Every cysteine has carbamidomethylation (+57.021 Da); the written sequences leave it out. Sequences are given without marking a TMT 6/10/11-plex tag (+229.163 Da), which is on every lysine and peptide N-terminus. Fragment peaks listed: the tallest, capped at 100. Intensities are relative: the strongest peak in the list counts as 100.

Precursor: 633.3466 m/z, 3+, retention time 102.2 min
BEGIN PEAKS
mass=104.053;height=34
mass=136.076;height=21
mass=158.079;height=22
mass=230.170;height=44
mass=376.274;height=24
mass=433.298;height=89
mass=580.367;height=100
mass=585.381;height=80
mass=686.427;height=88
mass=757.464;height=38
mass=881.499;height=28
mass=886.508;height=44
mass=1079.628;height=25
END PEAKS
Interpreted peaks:
m/z 104.05: imm(M)
m/z 230.17: cleaved tag
m/z 376.27: y1+
m/z 433.30: y2+
m/z 580.37: y3+
m/z 585.38: b3+
m/z 686.43: b4+
m/z 757.46: b5+
m/z 881.50: y6+
m/z 886.51: b6+
Match: ELLTAEMSDVFGK (near certain)
Mods: only the fixed ones
Intensity explained: 89%
Cleavages seen: 8 of 12
Protein: Protein S100 (icn2, A3FKT8)
Protein's organism: Danio rerio
Measured neutral mass: 1897.018 Da

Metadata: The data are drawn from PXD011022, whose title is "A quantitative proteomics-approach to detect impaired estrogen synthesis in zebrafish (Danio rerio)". In terms of species, the sample is from Danio rerio. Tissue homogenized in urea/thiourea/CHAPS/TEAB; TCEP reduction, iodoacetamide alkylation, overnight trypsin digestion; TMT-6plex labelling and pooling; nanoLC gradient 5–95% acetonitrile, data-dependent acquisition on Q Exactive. Sample details: material: testis; time: 21 days exposure. Protease used: trypsin. The instrument was Q Exactive.